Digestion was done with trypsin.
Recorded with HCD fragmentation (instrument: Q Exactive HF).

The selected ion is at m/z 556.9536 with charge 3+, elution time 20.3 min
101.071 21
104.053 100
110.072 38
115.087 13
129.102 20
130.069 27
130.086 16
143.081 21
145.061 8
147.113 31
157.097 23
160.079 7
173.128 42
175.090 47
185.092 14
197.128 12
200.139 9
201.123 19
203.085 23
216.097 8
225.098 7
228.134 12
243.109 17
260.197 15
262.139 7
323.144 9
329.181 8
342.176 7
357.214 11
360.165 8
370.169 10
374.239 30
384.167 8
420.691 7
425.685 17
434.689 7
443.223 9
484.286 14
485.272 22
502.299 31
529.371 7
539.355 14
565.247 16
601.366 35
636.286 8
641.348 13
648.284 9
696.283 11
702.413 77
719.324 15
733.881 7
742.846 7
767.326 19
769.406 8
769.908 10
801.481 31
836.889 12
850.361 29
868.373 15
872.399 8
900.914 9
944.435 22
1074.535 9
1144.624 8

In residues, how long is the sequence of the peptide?
16 residues.

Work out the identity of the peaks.
y1 +K	147.113
y2 +L	260.197
y3 +N	374.239
y4 +Q	502.299
y5 +V	601.366
y6 +T	702.413
y7 +V	801.481
y11	1144.624
y12++ +H	641.348
y14++ +GQ	733.881
y15++ +A	769.406
b2 +MA	203.085
b7	696.283
b8 +A	767.326
b8++	384.167
b9 +T	868.373
b9++	434.689
y1-H2O	129.102
y1-NH3	130.086
y3-NH3	357.214
y4-H2O	484.286
y4-NH3	485.272
b9-H2O	850.361
b9-H2O++	425.685
a2	175.090
int. TV-CO	173.128
int. VQ-CO	200.139
int. TV	201.123
int. VQ	228.134
int. QN	243.109
int. GQH	323.144
int. TVQ	329.181
int. VQN	342.176
int. TVQN	443.223
Imm-Q	101.071
Imm-M	104.053
Imm-H	110.072
y15++ isotope	769.908

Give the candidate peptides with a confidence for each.
MAGQHGNATVTVQNLK [0.99]

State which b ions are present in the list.
b2, b7, b8 and b9.

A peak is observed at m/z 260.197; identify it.
The peak at m/z 260.197 comes from y2, that is, the last 2 residues (LK), charge 1+.